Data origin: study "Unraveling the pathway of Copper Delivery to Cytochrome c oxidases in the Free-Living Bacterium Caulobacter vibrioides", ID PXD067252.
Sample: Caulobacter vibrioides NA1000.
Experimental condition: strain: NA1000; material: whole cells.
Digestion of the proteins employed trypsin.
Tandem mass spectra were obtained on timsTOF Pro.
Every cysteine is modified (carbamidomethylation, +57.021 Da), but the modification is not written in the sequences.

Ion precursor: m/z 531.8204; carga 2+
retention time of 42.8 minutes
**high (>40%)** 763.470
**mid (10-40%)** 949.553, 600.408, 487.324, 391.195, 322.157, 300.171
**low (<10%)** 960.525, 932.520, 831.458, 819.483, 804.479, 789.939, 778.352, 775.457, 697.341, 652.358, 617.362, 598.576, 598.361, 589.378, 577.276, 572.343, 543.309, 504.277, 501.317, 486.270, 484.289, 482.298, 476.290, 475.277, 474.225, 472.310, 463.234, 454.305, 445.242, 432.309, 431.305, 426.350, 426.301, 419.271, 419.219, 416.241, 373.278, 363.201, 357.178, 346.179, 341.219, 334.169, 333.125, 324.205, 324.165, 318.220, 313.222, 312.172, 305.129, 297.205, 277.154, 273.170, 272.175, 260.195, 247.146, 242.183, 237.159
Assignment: LWYIGGIIK
Reliability: 0.99
Chemical formula: C54H83N11O11
Theoretical neutral mass: 1061.6274 Da
Mass error: -1.0 ppm
Bonds covered: 6 of 8
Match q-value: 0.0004
Source protein: Glutamine synthetase (glnA, A0A0H3C9D7)
Residues: 296-304
Taxon: Caulobacter vibrioides
Termini: one end was not made by the enzyme
Peak labels:
- 260.195: y2
- 272.175: a2
- 277.154: YI internal
- 300.171: b2
- 341.219: IGGI internal
- 373.278: y3
- 391.195: YIGG internal
- 463.234: b3
- 475.277: y8 2+
- 487.324: y5
- 600.408: y6
- 763.470: y7
- 932.520: y8-NH3
- 949.553: y8